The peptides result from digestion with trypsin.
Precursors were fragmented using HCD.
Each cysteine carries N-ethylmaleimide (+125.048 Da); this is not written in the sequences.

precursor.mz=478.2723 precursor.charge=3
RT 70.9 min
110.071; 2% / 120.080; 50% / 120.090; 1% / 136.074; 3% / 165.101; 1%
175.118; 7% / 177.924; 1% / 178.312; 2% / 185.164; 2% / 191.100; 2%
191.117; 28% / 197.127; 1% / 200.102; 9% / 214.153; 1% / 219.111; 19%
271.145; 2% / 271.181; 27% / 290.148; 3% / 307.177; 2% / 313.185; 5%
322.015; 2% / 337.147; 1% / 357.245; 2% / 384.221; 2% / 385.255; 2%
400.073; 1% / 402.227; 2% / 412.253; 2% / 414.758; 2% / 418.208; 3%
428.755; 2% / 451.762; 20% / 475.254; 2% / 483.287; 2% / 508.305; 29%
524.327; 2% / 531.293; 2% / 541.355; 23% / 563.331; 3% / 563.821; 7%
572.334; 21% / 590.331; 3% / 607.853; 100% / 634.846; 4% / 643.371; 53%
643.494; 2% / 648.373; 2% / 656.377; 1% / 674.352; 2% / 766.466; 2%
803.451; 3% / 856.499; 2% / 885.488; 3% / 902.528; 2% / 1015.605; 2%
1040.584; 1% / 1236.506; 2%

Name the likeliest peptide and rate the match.
FAAQIVFDPLRR
Estimated probability: 0.99

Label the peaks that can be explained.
{"120.080": "Imm-F", "175.118": "y_1", "191.117": "a_2", "200.102": "AQ internal", "219.111": "b_2", "271.181": "y_4++", "290.148": "b_3", "313.185": "AQI internal", "384.221": "AAQI internal", "402.227": "y_6++", "412.253": "AQIV internal", "418.208": "b_4", "451.762": "y_7++", "475.254": "IVFD internal", "508.305": "y_8++", "524.327": "y_4-NH3", "531.293": "b_5", "541.355": "y_4", "563.331": "y_9-H2O++", "563.821": "y_9-NH3++", "572.334": "y_9++", "607.853": "y_10++", "643.371": "y_11++", "656.377": "y_5", "803.451": "y_6", "885.488": "y_7-NH3", "902.528": "y_7", "1015.605": "y_8"}

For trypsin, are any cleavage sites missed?
Cleavage was missed after R11, for a total of 1.